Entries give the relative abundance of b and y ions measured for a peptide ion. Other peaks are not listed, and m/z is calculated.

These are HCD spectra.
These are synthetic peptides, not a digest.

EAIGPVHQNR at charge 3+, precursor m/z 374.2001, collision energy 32
{175.119, 18%} [y1] {201.087, 4%} [b2]
{277.643, 54%} [y4++] {289.162, 10%} [y2]
{327.178, 8%} [y5++] {375.704, 27%} [y6++]
{404.215, 73%} [y7++] {417.220, 46%} [y3]
{460.757, 4%} [y8++] {554.279, 100%} [y4]
{653.348, 38%} [y5] {750.401, 5%} [y6]
{807.422, 9%} [y7]

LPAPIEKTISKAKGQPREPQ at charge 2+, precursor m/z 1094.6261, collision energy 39
{147.076, 12%} [y1] {211.144, 98%} [b2]
{244.129, 75%} [y2] {282.181, 29%} [b3]
{379.234, 26%} [b4] {621.361, 11%} [b6]
{626.326, 74%} [y5] {811.406, 48%} [y7]
{939.501, 48%} [y8] {954.039, 25%} [y17++]
{1010.538, 68%} [y9] {1021.591, 15%} [b19++]
{1038.084, 20%} [y19++] {1138.633, 44%} [y10]
{1225.665, 100%} [y11] {1338.749, 73%} [y12]
{1439.797, 98%} [y13] {1567.891, 43%} [y14]
{1696.934, 31%} [y15] {1907.071, 15%} [y17]
{1978.108, 23%} [y18]

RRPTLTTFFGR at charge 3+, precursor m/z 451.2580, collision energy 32
{157.108, 20%} [b2++] {175.119, 46%} [y1]
{232.140, 19%} [y2] {256.159, 9%} [b4++]
{263.642, 7%} [y4++] {312.701, 7%} [b5++]
{313.210, 8%} [b2] {314.166, 2%} [y5++]
{363.224, 10%} [b6++] {364.690, 2%} [y6++]
{379.209, 77%} [y3] {413.748, 41%} [b7++]
{487.283, 75%} [b8++] {511.310, 2%} [b4]
{520.282, 3%} [y9++] {526.277, 100%} [y4]
{560.817, 34%} [b9++] {589.327, 36%} [b10++]
{598.333, 48%} [y10++] {624.394, 1%} [b5]
{627.325, 92%} [y5] {728.373, 70%} [y6]
{841.457, 13%} [y7] {942.504, 3%} [y8]
{973.558, 4%} [b8] {1039.557, 20%} [y9]

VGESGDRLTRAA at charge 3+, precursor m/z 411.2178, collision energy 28
{157.097, 3%} [b2] {344.217, 3%} [y6++]
{430.241, 2%} [y8++] {473.757, 12%} [y9++]
{538.278, 17%} [y10++] {566.789, 100%} [y11++]

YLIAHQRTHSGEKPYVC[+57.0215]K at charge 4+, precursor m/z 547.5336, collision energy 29
{136.075, 29%} [Imm-Y] {147.113, 6%} [y1]
{277.155, 17%} [b2] {307.143, 6%} [y2]
{333.668, 10%} [y5++] {390.239, 3%} [b3]
{406.212, 1%} [y3] {530.600, 3%} [y13+++]
{534.263, 4%} [y9++] {569.275, 3%} [y4]
{576.286, 24%} [y14+++] {599.965, 31%} [y15+++]
{637.660, 100%} [y16+++] {666.328, 10%} [y5]
{675.355, 26%} [y17+++] {697.352, 6%} [b12++]
{761.400, 8%} [b13++] {795.396, 3%} [y13++]
{899.444, 3%} [y15++] {980.487, 1%} [y8]

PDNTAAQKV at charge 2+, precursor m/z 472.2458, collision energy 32
{213.087, 75%} [b2] {246.181, 85%} [y2]
{327.130, 68%} [b3] {374.240, 13%} [y3]
{428.178, 35%} [b4] {445.277, 38%} [y4]
{499.215, 32%} [b5] {516.314, 26%} [y5]
{570.252, 39%} [b6] {617.362, 29%} [y6]
{698.310, 26%} [b7] {731.405, 48%} [y7]
{846.432, 100%} [y8]

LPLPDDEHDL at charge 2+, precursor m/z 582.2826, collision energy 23
{132.102, 2%} [y1] {211.144, 39%} [b2]
{247.129, 5%} [y2] {324.228, 29%} [b3]
{384.188, 3%} [y3] {420.672, 7%} [y7++]
{421.281, 1%} [b4] {459.222, 10%} [b8++]
{477.214, 19%} [y8++] {513.230, 7%} [y4]
{516.735, 33%} [b9++] {525.741, 79%} [y9++]
{628.257, 3%} [y5] {651.335, 7%} [b6]
{743.284, 3%} [y6] {780.377, 3%} [b7]
{840.337, 100%} [y7] {917.436, 7%} [b8]
{953.421, 25%} [y8] {1032.463, 2%} [b9]
{1050.474, 11%} [y9]

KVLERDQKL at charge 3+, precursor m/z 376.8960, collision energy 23
{132.102, 5%} [y1] {260.197, 1%} [y2]
{371.216, 100%} [b6++] {388.255, 3%} [y3]
{394.717, 2%} [y6++] {435.246, 3%} [b7++]
{451.259, 20%} [y7++] {499.293, 6%} [b8++]
{500.793, 34%} [y8++] {788.426, 4%} [y6]
{869.484, 2%} [b7]

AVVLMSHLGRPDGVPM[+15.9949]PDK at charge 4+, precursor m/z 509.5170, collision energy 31
{147.113, 20%} [y1] {171.113, 66%} [b2]
{262.140, 5%} [y2] {270.181, 10%} [b3]
{302.144, 7%} [y5++] {359.193, 37%} [y3]
{478.910, 23%} [y13+++] {486.229, 1%} [y9++]
{506.228, 1%} [y4] {507.921, 27%} [y14+++]
{551.601, 57%} [y15+++] {564.279, 4%} [y10++]
{589.296, 82%} [y16+++] {592.790, 29%} [y11++]
{603.281, 23%} [y5] {622.318, 100%} [y17+++]
{649.332, 33%} [y12++] {655.341, 7%} [y18+++]
{667.356, 5%} [b13++] {716.890, 2%} [b14++]
{717.862, 28%} [y13++] {759.371, 11%} [y7]
{761.378, 51%} [y14++] {826.898, 66%} [y15++]
{883.440, 14%} [y16++] {971.450, 3%} [y9]
{1184.573, 2%} [y11]

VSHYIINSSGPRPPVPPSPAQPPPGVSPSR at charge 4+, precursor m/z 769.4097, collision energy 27
{175.119, 1%} [y1] {324.167, 6%} [b3]
{350.193, 7%} [y7++] {398.719, 25%} [y8++]
{446.236, 3%} [y4] {447.246, 100%} [y9++]
{487.230, 9%} [b4] {578.293, 18%} [b11++]
{595.320, 5%} [y12++] {600.314, 10%} [b5]
{602.326, 2%} [y6] {656.344, 3%} [b12++]
{685.365, 3%} [b20+++] {699.378, 15%} [y7]
{713.398, 8%} [b6] {735.889, 5%} [y15++]
{753.397, 1%} [b14++] {760.403, 4%} [b22+++]
{796.431, 19%} [y8] {802.931, 46%} [b15++]
{827.441, 3%} [b7] {851.457, 4%} [b16++]
{893.484, 64%} [y9] {899.984, 1%} [b17++]
{914.473, 3%} [b8] {943.500, 23%} [b18++]
{1001.505, 2%} [b9] {1021.543, 4%} [y10]
{1027.545, 9%} [b20++] {1058.526, 2%} [b10]
{1091.574, 19%} [b21++] {1092.580, 18%} [y11]
{1124.595, 2%} [y23++] {1181.617, 2%} [y24++]
{1189.632, 1%} [y12] {1311.680, 2%} [b12]
{1470.770, 2%} [y15] {1604.854, 6%} [b15]